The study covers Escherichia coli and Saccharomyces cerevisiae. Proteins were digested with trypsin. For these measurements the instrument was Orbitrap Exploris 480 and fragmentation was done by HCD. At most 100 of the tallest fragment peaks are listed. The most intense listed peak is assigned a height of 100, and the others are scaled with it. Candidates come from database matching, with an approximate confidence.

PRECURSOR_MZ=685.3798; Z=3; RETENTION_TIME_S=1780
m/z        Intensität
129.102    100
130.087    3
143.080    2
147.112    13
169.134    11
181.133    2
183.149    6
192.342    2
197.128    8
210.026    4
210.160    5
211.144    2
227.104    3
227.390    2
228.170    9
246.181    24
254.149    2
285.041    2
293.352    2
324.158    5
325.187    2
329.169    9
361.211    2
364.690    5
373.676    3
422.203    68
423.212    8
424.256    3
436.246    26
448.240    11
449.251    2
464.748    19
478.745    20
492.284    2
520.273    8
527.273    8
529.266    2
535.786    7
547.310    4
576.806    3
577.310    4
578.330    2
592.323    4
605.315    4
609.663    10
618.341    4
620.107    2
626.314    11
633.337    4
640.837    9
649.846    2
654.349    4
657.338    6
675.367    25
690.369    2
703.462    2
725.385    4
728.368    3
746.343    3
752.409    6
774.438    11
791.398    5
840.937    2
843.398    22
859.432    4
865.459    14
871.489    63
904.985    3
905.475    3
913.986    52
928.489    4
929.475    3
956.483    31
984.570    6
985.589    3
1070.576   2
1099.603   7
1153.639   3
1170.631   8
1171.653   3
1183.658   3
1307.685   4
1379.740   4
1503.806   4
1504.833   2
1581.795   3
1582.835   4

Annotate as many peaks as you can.
ion	m/z
y1-H2O	129.102
y1-NH3	130.087
y1	147.112
VP-CO internal	169.134
VP internal	197.128
b2-H2O	210.160
b2-NH3	211.144
PE internal	227.104
b2	228.170
y2	246.181
PVG internal	254.149
PPE internal	324.158
PVGA internal	325.187
y3	361.211
PVGAV internal	424.256
y9²⁺	436.246
y4	448.240
PPEPV internal	520.273
b10-NH3²⁺	527.273
b10²⁺	535.786
y5	547.310
y12-H2O²⁺	576.806
y12-NH3²⁺	577.310
b11²⁺	592.323
y18³⁺	609.663
y6	618.341
PVHADI internal	633.337
y13²⁺	654.349
PPEPVH internal	657.338
y7	675.367
y15²⁺	752.409
y8	774.438
y17²⁺	865.459
y9	871.489
b18²⁺	904.985
y18-NH3²⁺	905.475
y18²⁺	913.986
y10	984.570
b10	1070.576
y11	1099.603
y12	1170.631
b11	1183.658
y13	1307.685
y15	1503.806

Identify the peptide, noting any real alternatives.
KVPPEPVHADIPVGAVSDVK (high, 99%)